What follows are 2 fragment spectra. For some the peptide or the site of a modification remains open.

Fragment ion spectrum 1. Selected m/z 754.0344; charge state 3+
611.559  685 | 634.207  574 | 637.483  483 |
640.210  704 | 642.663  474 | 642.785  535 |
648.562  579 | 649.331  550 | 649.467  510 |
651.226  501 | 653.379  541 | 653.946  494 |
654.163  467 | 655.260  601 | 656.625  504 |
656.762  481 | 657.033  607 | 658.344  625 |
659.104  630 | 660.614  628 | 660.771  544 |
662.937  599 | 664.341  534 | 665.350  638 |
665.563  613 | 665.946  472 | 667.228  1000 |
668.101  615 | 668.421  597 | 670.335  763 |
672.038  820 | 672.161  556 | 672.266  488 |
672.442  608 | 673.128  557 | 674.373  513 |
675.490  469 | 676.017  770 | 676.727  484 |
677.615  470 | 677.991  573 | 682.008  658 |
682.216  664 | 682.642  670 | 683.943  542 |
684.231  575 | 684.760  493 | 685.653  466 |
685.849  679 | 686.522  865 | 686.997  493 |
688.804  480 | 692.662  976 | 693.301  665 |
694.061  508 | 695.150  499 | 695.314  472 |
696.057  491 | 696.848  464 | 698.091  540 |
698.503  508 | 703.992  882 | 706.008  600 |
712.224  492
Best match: not identified

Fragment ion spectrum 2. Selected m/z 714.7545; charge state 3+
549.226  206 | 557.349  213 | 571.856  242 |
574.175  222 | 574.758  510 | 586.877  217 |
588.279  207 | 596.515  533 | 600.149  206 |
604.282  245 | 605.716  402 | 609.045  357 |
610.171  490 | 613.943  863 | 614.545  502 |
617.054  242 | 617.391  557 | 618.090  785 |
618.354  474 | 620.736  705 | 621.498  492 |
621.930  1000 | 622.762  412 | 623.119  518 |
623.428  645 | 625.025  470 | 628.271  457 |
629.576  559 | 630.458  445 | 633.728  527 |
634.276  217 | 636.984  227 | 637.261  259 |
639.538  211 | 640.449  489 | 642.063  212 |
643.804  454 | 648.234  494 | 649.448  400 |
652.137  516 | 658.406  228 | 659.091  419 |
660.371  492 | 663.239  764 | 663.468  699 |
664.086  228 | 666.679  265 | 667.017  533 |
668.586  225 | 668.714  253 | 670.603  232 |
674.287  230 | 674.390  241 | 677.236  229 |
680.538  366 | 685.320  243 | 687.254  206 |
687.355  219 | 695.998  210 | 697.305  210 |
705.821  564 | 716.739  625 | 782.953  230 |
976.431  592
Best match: unassigned

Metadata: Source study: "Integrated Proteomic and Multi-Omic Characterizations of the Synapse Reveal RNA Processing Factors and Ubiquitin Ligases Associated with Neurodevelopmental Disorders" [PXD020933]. Species listed for the study: Homo sapiens and Mus musculus. Digestion of the proteins employed trypsin. The fragmentation method was HCD, and the measurements were made on Q Exactive.